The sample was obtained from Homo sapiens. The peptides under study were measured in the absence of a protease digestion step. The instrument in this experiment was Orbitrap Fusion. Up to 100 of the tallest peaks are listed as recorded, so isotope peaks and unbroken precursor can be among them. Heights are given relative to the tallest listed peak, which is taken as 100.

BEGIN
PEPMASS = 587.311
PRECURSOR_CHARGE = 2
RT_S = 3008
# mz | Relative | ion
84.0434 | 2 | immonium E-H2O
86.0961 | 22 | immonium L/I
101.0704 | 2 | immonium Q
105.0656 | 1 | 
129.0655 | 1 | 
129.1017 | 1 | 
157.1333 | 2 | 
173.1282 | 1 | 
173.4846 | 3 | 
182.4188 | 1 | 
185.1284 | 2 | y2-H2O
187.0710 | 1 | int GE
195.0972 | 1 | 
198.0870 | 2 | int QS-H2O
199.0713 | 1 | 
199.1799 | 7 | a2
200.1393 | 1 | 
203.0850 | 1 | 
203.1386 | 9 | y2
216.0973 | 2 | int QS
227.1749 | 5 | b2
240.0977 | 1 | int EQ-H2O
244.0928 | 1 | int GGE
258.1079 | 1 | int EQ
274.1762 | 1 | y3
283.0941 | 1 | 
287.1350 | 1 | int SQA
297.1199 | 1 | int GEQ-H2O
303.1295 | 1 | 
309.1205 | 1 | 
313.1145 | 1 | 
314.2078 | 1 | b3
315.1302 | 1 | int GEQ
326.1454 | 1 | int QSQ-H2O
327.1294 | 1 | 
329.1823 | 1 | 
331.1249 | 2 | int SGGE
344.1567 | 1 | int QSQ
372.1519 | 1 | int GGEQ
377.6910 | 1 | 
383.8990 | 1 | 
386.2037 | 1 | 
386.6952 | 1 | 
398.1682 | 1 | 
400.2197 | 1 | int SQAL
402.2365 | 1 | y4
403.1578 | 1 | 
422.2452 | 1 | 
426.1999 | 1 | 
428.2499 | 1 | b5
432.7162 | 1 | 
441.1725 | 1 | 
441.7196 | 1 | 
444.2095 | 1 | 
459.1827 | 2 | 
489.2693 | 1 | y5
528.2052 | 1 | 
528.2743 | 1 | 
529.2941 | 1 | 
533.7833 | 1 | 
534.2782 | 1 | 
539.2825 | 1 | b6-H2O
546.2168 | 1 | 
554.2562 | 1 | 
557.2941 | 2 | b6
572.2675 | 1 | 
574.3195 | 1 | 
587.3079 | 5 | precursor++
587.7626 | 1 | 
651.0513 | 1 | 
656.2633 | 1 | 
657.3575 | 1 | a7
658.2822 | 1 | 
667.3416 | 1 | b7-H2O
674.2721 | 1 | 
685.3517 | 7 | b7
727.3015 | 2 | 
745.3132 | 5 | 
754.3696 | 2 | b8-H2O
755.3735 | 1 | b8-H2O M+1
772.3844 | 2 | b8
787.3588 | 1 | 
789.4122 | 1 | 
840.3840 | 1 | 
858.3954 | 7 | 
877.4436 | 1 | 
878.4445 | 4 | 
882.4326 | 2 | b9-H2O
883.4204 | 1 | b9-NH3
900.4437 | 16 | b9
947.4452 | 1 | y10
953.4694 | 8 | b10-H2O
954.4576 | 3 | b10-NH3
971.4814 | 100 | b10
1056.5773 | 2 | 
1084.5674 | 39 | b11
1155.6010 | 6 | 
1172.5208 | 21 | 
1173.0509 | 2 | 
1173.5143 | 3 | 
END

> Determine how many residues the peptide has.
It contains 12 residues.

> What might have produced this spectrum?
ILSGGEQSQALA [very strong, 99%]